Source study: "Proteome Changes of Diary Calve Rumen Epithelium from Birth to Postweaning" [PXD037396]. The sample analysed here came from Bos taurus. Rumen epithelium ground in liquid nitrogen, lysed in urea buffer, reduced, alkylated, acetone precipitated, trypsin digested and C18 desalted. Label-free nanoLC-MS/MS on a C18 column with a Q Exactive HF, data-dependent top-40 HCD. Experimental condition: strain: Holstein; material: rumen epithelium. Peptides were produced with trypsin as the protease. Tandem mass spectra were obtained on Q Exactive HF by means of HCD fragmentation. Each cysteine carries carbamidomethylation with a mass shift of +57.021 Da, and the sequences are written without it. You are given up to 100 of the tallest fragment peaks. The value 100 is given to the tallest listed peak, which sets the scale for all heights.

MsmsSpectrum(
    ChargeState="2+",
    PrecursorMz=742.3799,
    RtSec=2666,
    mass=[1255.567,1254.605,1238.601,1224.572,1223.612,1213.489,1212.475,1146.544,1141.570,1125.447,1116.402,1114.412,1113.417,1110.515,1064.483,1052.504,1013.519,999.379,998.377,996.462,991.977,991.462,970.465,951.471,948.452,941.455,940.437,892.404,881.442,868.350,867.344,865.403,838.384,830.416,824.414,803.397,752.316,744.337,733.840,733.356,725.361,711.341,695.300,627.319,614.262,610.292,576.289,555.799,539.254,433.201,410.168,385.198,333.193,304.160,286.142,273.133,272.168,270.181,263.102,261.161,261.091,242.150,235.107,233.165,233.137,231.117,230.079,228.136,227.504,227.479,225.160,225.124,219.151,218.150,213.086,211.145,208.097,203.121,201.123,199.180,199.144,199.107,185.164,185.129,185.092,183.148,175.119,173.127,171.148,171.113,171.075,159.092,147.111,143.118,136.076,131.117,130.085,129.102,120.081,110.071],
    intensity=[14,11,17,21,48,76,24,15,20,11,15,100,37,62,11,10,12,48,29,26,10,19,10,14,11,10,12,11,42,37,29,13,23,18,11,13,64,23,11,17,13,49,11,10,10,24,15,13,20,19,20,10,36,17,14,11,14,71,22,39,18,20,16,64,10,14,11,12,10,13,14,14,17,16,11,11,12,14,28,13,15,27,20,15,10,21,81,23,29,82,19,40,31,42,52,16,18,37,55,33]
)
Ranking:
- FLLNDGLTAGYGSR (confidence 0.99)
Modifications: none; Calculated mass: 1482.7467 Da; Error: -1.0 ppm; Cleavages seen: 9 of 13; Protein match: Calcium-activated chloride channel regulator 2 (CLCA2, A0A3Q1LZW2); Residues: 224-237; Protein's organism: Bos taurus; Order not fixed by the main ion series: F1-L2, G10-S13
Peak identities: 120.081 = imm F, 136.076 = imm Y, 175.119 = y1, 233.165 = a2, 261.161 = b2, 539.254 = y5, 610.292 = y6, 711.341 = y7, 824.414 = y8, 881.442 = y9, 996.462 = y10, 1110.515 = y11, 1223.612 = y12
Likely interfering peptide: GLVVDMDGFDEER (2+, m/z 741.33): 171.113 = b2, 270.181 = b3, 304.160 = y2, 433.201 = y3, 695.300 = y5, 752.316 = y6, 867.344 = y7, 1113.417 = y9, 1212.475 = y10